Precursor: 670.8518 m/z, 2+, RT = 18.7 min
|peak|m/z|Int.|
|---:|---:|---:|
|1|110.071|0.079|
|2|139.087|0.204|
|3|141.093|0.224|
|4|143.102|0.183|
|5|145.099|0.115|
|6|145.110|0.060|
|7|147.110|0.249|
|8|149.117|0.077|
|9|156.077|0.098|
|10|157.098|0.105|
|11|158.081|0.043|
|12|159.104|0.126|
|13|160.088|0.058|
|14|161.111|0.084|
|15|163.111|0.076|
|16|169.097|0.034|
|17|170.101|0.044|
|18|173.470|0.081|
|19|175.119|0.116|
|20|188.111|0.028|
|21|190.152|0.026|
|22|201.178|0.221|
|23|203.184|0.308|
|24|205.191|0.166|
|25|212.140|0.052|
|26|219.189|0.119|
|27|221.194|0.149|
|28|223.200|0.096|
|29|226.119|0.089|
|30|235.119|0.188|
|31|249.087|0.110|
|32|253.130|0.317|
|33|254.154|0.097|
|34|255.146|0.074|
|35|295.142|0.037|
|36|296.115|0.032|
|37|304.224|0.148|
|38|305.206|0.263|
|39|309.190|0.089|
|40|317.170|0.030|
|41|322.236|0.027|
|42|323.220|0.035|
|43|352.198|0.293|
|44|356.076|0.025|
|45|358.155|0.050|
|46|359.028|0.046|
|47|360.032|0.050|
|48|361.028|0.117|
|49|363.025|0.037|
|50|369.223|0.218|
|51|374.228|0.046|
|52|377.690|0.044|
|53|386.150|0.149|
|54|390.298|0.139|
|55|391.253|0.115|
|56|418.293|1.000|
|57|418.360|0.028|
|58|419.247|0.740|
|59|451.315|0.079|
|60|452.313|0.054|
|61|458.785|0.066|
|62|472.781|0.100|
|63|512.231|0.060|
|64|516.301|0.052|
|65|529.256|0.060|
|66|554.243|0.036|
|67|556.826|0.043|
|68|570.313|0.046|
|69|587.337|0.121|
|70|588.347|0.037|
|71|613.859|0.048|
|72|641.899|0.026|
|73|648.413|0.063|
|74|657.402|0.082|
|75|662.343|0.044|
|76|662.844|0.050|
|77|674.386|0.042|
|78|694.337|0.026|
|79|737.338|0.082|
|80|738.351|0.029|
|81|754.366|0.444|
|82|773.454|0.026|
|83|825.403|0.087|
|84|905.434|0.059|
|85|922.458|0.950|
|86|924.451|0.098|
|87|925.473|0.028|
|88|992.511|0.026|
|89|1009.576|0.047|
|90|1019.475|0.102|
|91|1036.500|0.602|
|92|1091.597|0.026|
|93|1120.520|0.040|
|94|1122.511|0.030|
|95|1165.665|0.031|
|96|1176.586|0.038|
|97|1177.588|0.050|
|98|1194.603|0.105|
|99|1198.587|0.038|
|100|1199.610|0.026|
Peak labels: 175.119 is y1; 255.146 is y2-NH3; 352.198 is y3-NH3; 369.223 is y3; 377.690 is y6++; 386.150 is int(PQC(cam)); 391.253 is a1; 419.247 is b1; 512.231 is y4-NH3; 516.301 is b2; 529.256 is y4; 570.313 is b3-NH3; 587.337 is b3; 662.343 is prec-NH3++; 662.844 is prec-NH3++ M+1; 737.338 is y6-NH3; 754.366 is y6; 825.403 is y7; 905.434 is y8-NH3; 922.458 is y8
ID: (itraq8)-NPAPQC(cam)PPR
Match probability: 95%
Close rivals: none
Elemental formula: C50[13C]7H93N18[15N]O16S | Calculated monoisotopic mass: 1339.6974 Da | Precursor mass error: -6.2 ppm | Intensity explained: 32% | Order not fixed by the main ion series: P4-Q5

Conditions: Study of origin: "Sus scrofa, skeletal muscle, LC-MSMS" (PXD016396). Organism(s): Sus scrofa domesticus. Sample conditions: run type: fraction series; strain: Duroc x Landrace x Large White crossbred; material: longissimus dorsi skeletal muscle; multiplexed diets: control (1.31% lysine), lysine deficiency (0.83% lysine), lysine rescue, pooled reference; fraction: 12. Proteins were subjected to digestion with trypsin. The fragmentation method was HCD, and the measurements were made on Orbitrap Fusion.